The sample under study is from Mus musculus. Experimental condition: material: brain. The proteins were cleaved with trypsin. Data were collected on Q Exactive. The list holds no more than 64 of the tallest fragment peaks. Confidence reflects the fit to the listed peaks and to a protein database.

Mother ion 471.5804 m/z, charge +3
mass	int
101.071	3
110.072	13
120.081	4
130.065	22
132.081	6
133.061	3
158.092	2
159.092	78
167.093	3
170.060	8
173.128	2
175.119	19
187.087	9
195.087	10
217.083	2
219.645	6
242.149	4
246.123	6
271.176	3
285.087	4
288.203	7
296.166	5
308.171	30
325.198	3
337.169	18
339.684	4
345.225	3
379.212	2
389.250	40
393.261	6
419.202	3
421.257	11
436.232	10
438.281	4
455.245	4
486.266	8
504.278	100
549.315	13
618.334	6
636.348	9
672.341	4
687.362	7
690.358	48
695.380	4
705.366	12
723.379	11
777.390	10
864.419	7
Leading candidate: LGHLQSSWDTLR [very strong, 99%]
PTMs: none
Chemical formula: C62H97N19O19
Calculated mass: 1411.7208 Da
Error: -1.0 ppm
Share of listed intensity explained: 83%
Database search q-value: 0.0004
Measured neutral mass: 1411.719 Da
Order not fixed by the main ion series: L1-H3
Peaks accounted for: 101.07 -> immonium Q; 110.07 -> immonium H; 158.09 -> y1-NH3; 159.09 -> immonium W; 167.09 -> GH-CO internal; 175.12 -> y1; 195.09 -> GH internal; 217.08 -> DT internal; 242.15 -> LQ internal; 271.18 -> y2-NH3; 288.20 -> y2; 308.17 -> b3; 337.17 -> y5-NH3++; 379.21 -> HLQ internal; 389.25 -> y3; 393.26 -> a4; 421.26 -> b4; 436.23 -> GHLQ internal; 486.27 -> y4-H2O; 504.28 -> y4; 549.32 -> b5; 618.33 -> b6-H2O; 636.35 -> b6; 672.34 -> y5-H2O; 690.36 -> y5; 695.38 -> a7; 705.37 -> b7-H2O; 723.38 -> b7; 777.39 -> y6; 864.42 -> y7